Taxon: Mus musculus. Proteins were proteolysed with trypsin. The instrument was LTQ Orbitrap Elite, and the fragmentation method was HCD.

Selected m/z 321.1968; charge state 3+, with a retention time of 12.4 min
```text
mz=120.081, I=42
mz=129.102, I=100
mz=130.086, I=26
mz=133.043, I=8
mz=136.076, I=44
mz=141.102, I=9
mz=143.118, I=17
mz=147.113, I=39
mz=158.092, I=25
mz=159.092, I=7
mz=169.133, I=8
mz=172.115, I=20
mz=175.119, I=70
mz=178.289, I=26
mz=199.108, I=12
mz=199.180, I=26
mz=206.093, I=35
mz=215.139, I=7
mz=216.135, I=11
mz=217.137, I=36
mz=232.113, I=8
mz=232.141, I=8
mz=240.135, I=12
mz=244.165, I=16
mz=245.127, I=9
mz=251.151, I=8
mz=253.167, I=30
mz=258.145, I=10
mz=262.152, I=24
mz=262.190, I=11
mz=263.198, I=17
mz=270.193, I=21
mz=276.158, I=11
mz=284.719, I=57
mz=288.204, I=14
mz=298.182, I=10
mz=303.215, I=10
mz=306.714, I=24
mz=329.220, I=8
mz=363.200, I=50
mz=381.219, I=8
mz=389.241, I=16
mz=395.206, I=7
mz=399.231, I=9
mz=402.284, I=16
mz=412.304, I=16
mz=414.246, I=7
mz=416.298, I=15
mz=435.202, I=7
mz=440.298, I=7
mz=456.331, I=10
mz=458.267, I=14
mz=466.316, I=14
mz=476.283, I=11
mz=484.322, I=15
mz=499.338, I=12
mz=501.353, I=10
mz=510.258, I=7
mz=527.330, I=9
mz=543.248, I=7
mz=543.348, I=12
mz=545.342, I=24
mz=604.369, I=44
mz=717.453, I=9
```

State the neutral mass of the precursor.
960.569 Da [(m/z − 1.00728) × 3].

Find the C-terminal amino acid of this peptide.
Lysine, K.

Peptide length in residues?
The peptide is 8 residues long.

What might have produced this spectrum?
  MLISKLEK (confidence 0.99)

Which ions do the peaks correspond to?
[(147.113, "y1"), (276.158, "y2"), (389.241, "y3"), (604.369, "y5"), (717.453, "y6"), (129.102, "y1-18"), (130.086, "y1-17"), (258.145, "y2-18"), (399.231, "b7-18^2"), (217.137, "a2")]

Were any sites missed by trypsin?
Cleavage was missed after K5, for a total of 1.

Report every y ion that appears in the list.
y1, y2, y3, y5 and y6.

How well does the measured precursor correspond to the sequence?
We calculate m/z 321.1965, so the error is +0.8 ppm.